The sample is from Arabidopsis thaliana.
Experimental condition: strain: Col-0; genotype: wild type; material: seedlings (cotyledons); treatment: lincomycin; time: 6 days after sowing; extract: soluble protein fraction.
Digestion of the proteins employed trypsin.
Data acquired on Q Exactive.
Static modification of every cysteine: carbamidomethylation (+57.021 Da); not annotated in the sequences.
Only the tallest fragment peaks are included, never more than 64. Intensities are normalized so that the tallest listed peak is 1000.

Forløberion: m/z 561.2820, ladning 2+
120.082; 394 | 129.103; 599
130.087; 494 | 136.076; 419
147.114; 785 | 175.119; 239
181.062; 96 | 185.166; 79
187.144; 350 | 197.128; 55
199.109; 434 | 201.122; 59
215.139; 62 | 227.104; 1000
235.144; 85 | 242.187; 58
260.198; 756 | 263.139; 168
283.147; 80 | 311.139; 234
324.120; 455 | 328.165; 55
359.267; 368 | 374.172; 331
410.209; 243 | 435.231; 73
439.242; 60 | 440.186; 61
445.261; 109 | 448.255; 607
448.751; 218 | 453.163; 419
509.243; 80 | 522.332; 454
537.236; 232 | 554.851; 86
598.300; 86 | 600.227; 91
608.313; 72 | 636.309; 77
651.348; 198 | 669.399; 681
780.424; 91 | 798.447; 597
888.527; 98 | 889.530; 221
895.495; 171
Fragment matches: 147.114: y(1), 260.198: y(2), 359.267: y(3), 522.332: y(4), 669.399: y(5), 798.447: y(6), 895.495: y(7), 448.255: y(7)(2+), 324.120: b(3), 453.163: b(4), 600.227: b(5), 129.103: y(1)-H2O, 130.087: y(1)-NH3, 242.187: y(2)-H2O, 439.242: y(7)-H2O(2+), 199.109: internal PE-CO, 227.104: internal PE, 235.144: internal YV-CO, 263.139: internal YV, 283.147: internal FY-CO, 311.139: internal FY, 374.172: internal PEF, 410.209: internal FYV, 440.186: internal EFY, 537.236: internal PEFY, 636.309: internal PEFYV, 120.082: imm F, 136.076: imm Y
Peptide: (-17.03)-QDPEFYVLK - confident
Mods: cyclisation to pyroglutamate on the N-terminus
Monoisotopic mass: 1120.5441 Da
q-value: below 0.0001